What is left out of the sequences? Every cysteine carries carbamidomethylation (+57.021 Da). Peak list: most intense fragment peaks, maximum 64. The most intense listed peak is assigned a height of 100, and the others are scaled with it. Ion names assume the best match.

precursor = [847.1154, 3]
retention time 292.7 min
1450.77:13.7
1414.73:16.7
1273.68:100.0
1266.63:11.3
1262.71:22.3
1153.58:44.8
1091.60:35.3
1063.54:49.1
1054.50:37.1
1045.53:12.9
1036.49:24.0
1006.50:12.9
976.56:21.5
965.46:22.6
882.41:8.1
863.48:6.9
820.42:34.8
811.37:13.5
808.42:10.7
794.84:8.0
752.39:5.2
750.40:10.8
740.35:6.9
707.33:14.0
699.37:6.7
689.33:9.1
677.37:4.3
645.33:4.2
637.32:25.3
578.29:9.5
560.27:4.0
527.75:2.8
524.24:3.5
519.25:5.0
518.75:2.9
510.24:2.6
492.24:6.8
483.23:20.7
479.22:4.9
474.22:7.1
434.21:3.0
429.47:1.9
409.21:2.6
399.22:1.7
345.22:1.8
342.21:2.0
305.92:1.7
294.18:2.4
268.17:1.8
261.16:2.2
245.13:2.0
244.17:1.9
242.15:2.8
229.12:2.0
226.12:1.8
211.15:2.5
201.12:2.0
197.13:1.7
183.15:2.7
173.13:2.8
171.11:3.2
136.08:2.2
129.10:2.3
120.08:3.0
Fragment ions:
| m/z | ion |
|---|---|
| 261.16 | y3 +GGK |
| 479.22 | y4 +W(diox) |
| 578.29 | y5 +V |
| 707.33 | y6 +E |
| 820.42 | y7 +L |
| 1006.50 | y9 +SV |
| 1063.54 | y10 +G |
| 1273.68 | y12 +PL |
| 811.37 | b7 |
| 882.41 | b8 +A |
| 492.24 | b9++ +T |
| 1054.50 | b10 +A |
| 527.75 | b10++ |
| 1153.58 | b11 +V |
| 1266.63 | b12 +L |
| 129.10 | y1-H2O |
| 689.33 | y6-H2O |
| 1045.53 | y10-H2O |
| 965.46 | b9-H2O |
| 483.23 | b9-H2O++ |
| 1036.49 | b10-H2O |
| 518.75 | b10-H2O++ |
| 519.25 | b10-NH3++ |
| 171.11 | internal AV |
| 183.15 | internal LP-CO |
| 201.12 | internal EV-CO |
| 211.15 | internal LP |
| 229.12 | internal EV |
| 268.17 | internal PLG |
| 342.21 | internal VLE |
| 560.27 | internal LEVW(diox) |
Best candidate: ELHM(ox)VNAATAVLPLGSVLEVW(diox)GGK
Match confidence: probable, 90%
Modifications: oxidation on M4 and dioxidation on W21; Elemental formula: C113H183N29O35S; Calculated monoisotopic mass: 2538.3152 Da; Error: +3.6 ppm; Explained intensity: 66%; Backbone bonds with an ion: 13 of 23; Neutral mass: 2538.324 Da

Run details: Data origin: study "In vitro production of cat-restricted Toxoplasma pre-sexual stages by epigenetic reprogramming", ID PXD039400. Species listed for the study: Homo sapiens and Toxoplasma gondii RH. Experimental condition: strain: RH AP2XII-1 mAID / AP2XI-2 mAID; material: infected human foreskin fibroblast cells; genotype: AP2XII-1 and AP2XI-2 conditional double knockdown (auxin-inducible degron); treatment: indole-3-acetic acid (AP2 depletion); time: 48 h; medium: DMEM with 10% fetal bovine serum. The digesting enzyme was trypsin. Source instrument: Q Exactive HF.